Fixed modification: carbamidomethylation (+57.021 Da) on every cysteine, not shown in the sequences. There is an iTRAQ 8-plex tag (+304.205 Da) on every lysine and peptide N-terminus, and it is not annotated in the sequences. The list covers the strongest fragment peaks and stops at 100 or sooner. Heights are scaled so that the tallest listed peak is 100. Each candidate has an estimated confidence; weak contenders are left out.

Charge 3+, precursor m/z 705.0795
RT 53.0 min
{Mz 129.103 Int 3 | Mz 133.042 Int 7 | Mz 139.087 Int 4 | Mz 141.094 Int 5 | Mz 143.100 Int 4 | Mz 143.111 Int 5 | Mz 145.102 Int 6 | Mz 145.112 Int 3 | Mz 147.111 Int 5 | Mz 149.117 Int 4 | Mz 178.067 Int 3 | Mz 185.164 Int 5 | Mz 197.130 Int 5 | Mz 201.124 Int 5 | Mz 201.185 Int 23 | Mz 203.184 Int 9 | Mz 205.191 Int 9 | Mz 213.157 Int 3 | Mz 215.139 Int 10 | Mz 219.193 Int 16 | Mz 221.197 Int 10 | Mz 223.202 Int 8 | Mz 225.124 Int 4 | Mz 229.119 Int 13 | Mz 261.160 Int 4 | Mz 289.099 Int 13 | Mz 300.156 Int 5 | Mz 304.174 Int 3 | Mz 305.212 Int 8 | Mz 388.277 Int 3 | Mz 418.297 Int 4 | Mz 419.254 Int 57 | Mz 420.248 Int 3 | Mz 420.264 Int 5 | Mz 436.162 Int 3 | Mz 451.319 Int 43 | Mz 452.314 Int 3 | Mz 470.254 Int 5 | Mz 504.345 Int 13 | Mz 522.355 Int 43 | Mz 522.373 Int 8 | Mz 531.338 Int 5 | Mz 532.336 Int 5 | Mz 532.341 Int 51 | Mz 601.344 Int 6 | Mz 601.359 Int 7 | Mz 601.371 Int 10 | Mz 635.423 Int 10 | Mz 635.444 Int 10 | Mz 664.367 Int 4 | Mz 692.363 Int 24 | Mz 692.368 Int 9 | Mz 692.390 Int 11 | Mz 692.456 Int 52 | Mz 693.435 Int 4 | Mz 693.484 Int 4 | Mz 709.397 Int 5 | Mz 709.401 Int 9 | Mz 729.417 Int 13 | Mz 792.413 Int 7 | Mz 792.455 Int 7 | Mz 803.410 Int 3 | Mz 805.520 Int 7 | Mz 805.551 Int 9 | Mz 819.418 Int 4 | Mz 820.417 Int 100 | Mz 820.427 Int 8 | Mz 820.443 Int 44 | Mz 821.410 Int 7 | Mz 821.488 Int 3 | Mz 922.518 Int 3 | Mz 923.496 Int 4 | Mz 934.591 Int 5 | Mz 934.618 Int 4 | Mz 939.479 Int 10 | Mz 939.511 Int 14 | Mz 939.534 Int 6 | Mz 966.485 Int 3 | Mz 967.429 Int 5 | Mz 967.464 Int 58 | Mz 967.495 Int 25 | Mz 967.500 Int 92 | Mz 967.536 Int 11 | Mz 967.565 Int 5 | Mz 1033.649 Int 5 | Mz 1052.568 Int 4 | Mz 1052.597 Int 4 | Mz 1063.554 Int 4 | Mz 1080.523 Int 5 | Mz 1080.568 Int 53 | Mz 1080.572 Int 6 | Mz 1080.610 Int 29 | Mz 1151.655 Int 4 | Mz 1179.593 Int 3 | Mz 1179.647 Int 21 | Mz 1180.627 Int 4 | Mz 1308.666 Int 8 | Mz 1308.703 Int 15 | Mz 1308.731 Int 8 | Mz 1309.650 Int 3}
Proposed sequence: NICQFLVEIGLAK
Probability: 99%
Alternative assignments: none in contention
Chemical formula: C82[13C]14H161N23[15N]2O25S
Bond coverage: 12 of 12
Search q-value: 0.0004
Protein match: SUI1 domain-containing protein (EIF1, A0ABI7Z467)
Position in protein: 92-104
Species: Felis catus
Observed mass: 2112.217 Da
Residues the ladder does not order: none
What each peak is: 451.319 is y1; 522.355 is y2; 635.444 is y3; 692.456 is y4; 805.551 is y5; 934.591 is y6; 1033.649 is y7; 419.254 is b1; 532.341 is b2; 692.368 is b3; 820.427 is b4; 967.495 is b5; 1080.572 is b6; 1179.647 is b7; 1308.703 is b8; 803.410 is b4-NH3; 1063.554 is b6-NH3; 504.345 is a2; 664.367 is a3; 1151.655 is a7; 300.156 is int(EIG); 436.162 is int(CQF); 133.042 is C(cam) immonium; 305.212 is cleaved tag

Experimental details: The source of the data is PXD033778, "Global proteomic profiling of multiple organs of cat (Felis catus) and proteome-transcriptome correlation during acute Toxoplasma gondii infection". Sampled organism(s): Felis catus. Experimental condition: time: 7 days post-infection. Peptides were generated by digestion with trypsin. MS used: TripleTOF 5600.